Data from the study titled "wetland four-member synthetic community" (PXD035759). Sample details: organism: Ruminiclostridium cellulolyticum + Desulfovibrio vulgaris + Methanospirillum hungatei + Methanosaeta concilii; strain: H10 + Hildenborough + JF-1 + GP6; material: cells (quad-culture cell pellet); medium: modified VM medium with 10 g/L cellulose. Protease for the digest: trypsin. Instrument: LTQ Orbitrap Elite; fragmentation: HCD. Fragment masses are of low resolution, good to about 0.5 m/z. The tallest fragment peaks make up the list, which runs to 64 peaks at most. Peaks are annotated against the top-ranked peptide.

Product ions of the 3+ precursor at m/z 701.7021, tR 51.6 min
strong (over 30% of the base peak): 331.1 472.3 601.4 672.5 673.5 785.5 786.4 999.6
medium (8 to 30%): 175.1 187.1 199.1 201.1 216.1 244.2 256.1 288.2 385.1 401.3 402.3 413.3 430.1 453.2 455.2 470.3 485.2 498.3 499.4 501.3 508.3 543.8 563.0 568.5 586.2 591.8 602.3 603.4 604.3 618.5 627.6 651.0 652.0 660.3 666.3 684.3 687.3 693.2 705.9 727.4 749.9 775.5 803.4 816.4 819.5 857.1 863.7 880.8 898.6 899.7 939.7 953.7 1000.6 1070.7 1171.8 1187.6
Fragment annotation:
  175.1 y1
  288.2 y2
  401.3 y3
  201.1 y3++
  472.3 y4
  601.4 y5
  672.5 y6
  785.5 y7
  898.6 y8
  999.6 y9
  1070.7 y10
  1171.8 y11
  687.3 y13++
  216.1 b2
  331.1 b3
  430.1 b4
  501.3 b5
  816.4 b17++
  199.1 b2-NH3
  508.3 b11-H2O++
  543.8 b12-H2O++
  651.0 b14-H2O++
  803.4 a9
  786.4 y7 M+1
  899.7 y8 M+1
  1000.6 y9 M+1
Peptide call: TNDVAGDGTTTATLLAQ[+0.9840]AIIR (prob. 0.99)
PTMs: deamidation on Q17 | Elemental formula: C88H151N25O34 | Matched intensity: 55% | Backbone bonds with an ion: 16 of 20 | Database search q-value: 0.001 | Protein match: Chaperonin GroEL (groEL, B8I5W0) | Protein positions: 80-100 | Precursor neutral mass: 2102.084 Da | Order not fixed by the main ion series: T1-N2, G6-G8